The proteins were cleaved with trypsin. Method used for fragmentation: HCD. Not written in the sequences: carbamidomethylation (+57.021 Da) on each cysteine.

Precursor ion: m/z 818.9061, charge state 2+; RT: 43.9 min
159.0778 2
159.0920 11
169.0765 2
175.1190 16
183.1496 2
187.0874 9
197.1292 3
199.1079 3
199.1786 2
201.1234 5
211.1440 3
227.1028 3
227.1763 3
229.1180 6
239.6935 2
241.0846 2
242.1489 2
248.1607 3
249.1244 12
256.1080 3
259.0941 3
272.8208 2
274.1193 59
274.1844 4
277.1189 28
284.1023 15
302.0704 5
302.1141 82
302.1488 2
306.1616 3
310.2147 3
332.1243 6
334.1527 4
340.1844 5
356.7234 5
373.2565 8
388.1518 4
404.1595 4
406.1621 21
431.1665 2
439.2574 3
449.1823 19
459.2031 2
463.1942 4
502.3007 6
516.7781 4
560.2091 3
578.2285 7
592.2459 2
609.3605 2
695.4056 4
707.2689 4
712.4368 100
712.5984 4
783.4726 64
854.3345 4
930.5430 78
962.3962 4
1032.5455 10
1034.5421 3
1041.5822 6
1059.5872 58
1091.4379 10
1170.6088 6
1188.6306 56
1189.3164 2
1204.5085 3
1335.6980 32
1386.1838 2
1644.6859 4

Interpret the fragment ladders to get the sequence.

Since the precursor at m/z 818.9061 has charge 2+, its neutral mass is 1635.798 Da.

With water plus a proton (19.018) as the starting point, the y ladder from the C-terminus reads:
y1 175.1190: +156.1012 = R
y2 274.1844: +99.0654 = V
y3 373.2565: +99.0721 = V
y4 502.3007: +129.0442 = E
y6 712.4368: +210.1361 = a gap, perhaps L/I + P
y7 783.4726: +71.0358 = A
y8 930.5430: +147.0704 = F
y9 1059.5872: +129.0442 = E
y10 1188.6306: +129.0434 = E
y11 1335.6980: +147.0674 = F
Beyond the last y ion, up to the whole peptide (MH+): 301.11 = a gap, perhaps D + W

b series (read from the N-terminus; start 1.007, a proton):
b2 302.1141: +301.1068 = a gap, perhaps D + W
b3 449.1823: +147.0682 = F
b4 578.2285: +129.0462 = E
b5 707.2689: +129.0404 = E
b6 854.3345: +147.0656 = F

What the steps support is [301.1068]FEEFA[210.1361]EVVR; they leave the rest open.

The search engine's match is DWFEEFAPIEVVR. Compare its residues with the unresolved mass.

DW accounts for the 301.1068 gap (calc. 301.106).
PI accounts for the 210.1361 gap (calc. 210.137).
Its calculated mass is 1635.793 Da, and the precursor gives 1635.798.

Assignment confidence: very high
What each peak is:
175.12: y1
274.18: y2
373.26: y3
502.30: y4
712.44: y6
356.72: y6++
783.47: y7
930.54: y8
1059.59: y9
1188.63: y10
1335.70: y11
302.11: b2
449.18: b3
578.23: b4
707.27: b5
854.33: b6
695.41: y6-NH3
1041.58: y9-H2O
1170.61: y10-H2O
284.10: b2-H2O
560.21: b4-H2O
274.12: a2
183.15: int(PI-CO)
201.12: int(EV-CO)
211.14: int(PI)
229.12: int(EV)
241.08: int(EE-H2O)
249.12: int(FE-CO)
259.09: int(EE)
277.12: int(FE)
388.15: int(FEE-H2O)
406.16: int(FEE)
439.26: int(PIEV)
592.25: int(WFEE)
159.09: Imm-W